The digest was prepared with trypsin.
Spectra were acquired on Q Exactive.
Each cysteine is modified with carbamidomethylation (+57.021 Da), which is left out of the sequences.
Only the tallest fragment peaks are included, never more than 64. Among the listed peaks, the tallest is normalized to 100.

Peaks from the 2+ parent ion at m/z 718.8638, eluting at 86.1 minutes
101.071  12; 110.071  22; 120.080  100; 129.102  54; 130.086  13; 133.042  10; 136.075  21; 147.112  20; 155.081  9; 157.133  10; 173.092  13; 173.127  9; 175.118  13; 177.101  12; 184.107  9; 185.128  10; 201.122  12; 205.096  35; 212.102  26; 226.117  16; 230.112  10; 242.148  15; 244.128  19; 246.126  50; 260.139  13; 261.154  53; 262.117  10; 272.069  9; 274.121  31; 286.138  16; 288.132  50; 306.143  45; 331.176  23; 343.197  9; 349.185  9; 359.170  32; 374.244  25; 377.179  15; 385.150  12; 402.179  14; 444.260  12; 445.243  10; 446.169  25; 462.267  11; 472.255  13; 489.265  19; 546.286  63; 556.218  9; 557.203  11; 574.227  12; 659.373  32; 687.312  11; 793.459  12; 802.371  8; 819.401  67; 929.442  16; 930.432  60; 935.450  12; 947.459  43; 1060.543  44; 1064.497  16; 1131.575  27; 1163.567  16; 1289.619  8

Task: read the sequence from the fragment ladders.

The uncharged mass of the precursor at m/z 718.8638 (2+) is 1435.713 Da.

The y-ion series, read from the C-terminus, with a start of 19.018 (water plus a proton):
y1 147.112: +128.094 = K
y2 261.154: +114.042 = N
y3 374.244: +113.090 = L/I
y4 489.265: +115.021 = D
y5 546.286: +57.021 = G
y6 659.373: +113.087 = L/I
y7 819.401: +160.028 = C(+57.02)
y8 947.459: +128.058 = Q
y9 1060.543: +113.084 = L/I
y10 1131.575: +71.032 = A
The whole peptide (MH+) lies 305.15 above the last y ion, matching an unassigned stretch

From a start of one proton (1.007), the b ions read from the N-terminal end:
b2 205.096: +204.089 = a mass that would fit F + G
b3 306.143: +101.047 = T
b4 377.179: +71.036 = A

From these steps alone: <gap 204.089>TALQCLGDLNK. L is written for L/I.

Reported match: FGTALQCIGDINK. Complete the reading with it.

204.089 = FG (calculated 204.090)
The peptide's calculated mass is 1435.713 Da.

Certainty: 99%
Fragment annotation: 120.080 F immonium, 819.401 y7, 546.286 y5, 129.102 y1-H2O, 261.154 y2, 246.126 int CI-CO, 288.132 b3-H2O, 306.143 b3, 1060.543 y9, 947.459 y8, 205.096 b2, 359.170 b4-H2O, 659.373 y6, 274.121 int CI, 1131.575 y10, 212.102 int GTA-H2O, 446.169 int CIGD, 374.244 y3, 147.112 y1, 489.265 y4, 244.128 y2-NH3, 929.442 y8-H2O, 286.138 int IGD, 377.179 b4, 242.148 int LQ, 402.179 int LQC, 130.086 y1-NH3, 472.255 b5-H2O, 173.092 int TA, 177.101 a2, 101.071 Q immonium, 230.112 int GTA, 157.133 int AL-CO, 133.042 C(cam) immonium, 185.128 int AL, 343.197 int GTAL, 155.081 int TA-H2O, 349.185 a4, 802.371 y7-NH3